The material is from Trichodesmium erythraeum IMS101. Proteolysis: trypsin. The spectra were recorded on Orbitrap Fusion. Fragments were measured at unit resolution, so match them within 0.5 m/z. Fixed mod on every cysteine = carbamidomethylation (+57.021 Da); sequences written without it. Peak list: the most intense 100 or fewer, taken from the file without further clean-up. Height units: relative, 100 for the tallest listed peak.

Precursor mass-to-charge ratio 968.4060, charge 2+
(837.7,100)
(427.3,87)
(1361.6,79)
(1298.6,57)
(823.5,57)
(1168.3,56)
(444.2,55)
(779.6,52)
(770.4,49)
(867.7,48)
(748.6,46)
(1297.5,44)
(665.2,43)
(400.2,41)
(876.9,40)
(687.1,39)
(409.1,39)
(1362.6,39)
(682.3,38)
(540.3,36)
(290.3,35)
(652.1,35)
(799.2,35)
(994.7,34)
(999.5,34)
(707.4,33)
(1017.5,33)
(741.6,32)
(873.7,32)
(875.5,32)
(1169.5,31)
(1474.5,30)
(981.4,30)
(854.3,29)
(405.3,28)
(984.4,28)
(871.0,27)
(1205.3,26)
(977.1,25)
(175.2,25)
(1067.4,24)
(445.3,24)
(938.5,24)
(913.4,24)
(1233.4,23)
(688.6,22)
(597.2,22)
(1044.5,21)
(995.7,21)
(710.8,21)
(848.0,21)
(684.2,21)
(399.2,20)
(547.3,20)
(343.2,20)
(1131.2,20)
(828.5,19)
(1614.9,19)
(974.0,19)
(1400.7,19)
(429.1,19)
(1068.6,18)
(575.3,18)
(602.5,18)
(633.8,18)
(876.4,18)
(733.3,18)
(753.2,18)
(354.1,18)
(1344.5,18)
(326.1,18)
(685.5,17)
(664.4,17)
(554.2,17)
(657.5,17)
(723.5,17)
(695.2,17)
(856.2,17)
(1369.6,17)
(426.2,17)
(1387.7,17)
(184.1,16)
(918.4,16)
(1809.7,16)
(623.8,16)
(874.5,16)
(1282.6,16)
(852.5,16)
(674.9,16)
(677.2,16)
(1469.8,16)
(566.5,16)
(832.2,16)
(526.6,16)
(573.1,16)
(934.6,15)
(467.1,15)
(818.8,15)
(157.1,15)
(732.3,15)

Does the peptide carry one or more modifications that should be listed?
Yes, the peptide has oxidation on M10.

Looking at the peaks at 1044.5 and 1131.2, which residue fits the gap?
The difference is 86.7, which corresponds to serine (S), residue mass 87.0.

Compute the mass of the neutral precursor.
That works out to 1934.797 Da: (m/z − 1.00728) × 2.

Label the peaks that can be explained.
175.2 (y1); 290.3 (y2); 405.3 (y3); 682.3 (y5); 1044.5 (y8); 1131.2 (y9); 566.5 (y9²⁺); 1361.6 (y11); 1474.5 (y12); 575.3 (b5); 157.1 (y1-H2O); 664.4 (y5-H2O); 1344.5 (y11-NH3); 343.2 (b3-H2O); 444.2 (b4-H2O); 547.3 (a5); 1362.6 (y11 M+1)

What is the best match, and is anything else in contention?
1. QMTTIETSQM(+15.99)SNYDDR 0.99

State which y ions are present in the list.
y1, y2, y3, y5, y8, y9, y11 and y12.

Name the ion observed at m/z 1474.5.
Assignment for m/z 1474.5: y12, i.e. the last 12 residues (IETSQMSNYDDR), charge 1+.

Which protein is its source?
CpcD phycobilisome linker-like (Tery_0986, Q117F8), residues 3 to 18.